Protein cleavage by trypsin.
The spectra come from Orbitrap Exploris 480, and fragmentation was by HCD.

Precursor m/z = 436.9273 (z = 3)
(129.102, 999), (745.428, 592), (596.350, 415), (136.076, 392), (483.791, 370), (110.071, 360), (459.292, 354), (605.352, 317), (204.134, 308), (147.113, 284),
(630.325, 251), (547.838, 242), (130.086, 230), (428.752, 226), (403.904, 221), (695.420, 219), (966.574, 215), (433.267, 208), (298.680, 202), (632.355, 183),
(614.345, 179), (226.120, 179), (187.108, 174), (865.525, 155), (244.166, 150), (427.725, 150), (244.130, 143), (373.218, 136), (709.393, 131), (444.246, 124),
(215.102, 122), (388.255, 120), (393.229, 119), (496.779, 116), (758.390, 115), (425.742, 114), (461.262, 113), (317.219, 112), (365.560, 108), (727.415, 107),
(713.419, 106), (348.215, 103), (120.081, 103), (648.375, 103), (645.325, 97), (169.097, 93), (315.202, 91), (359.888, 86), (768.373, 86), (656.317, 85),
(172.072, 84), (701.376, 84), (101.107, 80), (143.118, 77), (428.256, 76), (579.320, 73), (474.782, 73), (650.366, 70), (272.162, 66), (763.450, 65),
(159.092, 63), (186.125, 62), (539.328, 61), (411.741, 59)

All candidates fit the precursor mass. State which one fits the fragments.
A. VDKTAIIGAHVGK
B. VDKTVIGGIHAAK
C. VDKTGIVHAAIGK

C - VDKTGIVHAAIGK.

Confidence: near certain
Fragment matches: {"imm(K)": 101.107, "imm(H)": 110.071, "y1-H2O+": 129.102, "y1-NH3+": 130.086, "y1+": 147.113, "y2-H2O+": 186.125, "a2+": 187.108, "y2+": 204.134, "b2+": 215.102, "DK internal": 244.130, "TGI internal": 272.162, "y6++": 298.680, "a3+": 315.202, "y3+": 317.219, "y7++": 348.215, "y11+++": 365.560, "y4+": 388.255, "y12+++": 403.904, "b8++": 425.742, "y9++": 433.267, "b4+": 444.246, "y5+": 459.292, "b9++": 461.262, "y10-H2O++": 474.782, "y10++": 483.791, "b10++": 496.779, "y11-NH3++": 539.328, "y11++": 547.838, "y6-NH3+": 579.320, "y6+": 596.350, "y12++": 605.352, "b6+": 614.345, "y7+": 695.420, "b7+": 713.419, "y9+": 865.525, "y10+": 966.574}